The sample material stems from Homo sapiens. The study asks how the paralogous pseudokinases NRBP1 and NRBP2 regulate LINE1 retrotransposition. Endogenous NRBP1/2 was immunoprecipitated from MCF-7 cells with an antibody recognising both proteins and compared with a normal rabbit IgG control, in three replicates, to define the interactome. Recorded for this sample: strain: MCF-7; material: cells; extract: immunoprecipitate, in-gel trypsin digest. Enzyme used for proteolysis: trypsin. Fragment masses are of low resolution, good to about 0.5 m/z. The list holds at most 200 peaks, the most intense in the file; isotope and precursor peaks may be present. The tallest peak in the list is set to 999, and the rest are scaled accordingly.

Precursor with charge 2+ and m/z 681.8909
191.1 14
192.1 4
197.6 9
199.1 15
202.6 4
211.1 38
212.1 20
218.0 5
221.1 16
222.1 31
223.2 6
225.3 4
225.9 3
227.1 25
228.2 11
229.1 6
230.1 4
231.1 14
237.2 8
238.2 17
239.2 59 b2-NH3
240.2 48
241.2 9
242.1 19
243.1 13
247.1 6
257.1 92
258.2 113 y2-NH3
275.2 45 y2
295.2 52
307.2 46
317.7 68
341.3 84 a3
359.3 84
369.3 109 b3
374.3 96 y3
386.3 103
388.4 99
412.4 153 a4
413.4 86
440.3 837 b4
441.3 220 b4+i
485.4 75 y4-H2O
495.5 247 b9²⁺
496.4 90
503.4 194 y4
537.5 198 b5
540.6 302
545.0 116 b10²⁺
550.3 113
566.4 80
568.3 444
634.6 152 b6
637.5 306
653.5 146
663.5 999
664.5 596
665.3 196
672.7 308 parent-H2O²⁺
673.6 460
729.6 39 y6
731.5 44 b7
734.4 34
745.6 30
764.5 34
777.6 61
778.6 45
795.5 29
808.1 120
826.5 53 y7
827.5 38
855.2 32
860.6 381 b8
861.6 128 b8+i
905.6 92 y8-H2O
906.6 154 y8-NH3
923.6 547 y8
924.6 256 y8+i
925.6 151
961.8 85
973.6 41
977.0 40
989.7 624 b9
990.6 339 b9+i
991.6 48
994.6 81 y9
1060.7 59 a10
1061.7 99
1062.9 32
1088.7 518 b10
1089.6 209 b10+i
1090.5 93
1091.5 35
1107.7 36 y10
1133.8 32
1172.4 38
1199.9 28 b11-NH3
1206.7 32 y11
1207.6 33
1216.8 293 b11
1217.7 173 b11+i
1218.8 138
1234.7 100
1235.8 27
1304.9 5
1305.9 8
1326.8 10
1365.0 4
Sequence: RVLAPPPEEVQK (99%)
Monoisotopic mass: 1361.7667 Da | Mass error: +0.4 ppm | Share of listed intensity explained: 54% | Species: Homo sapiens | Precursor neutral mass: 1361.767 Da | Order not fixed by the main ion series: none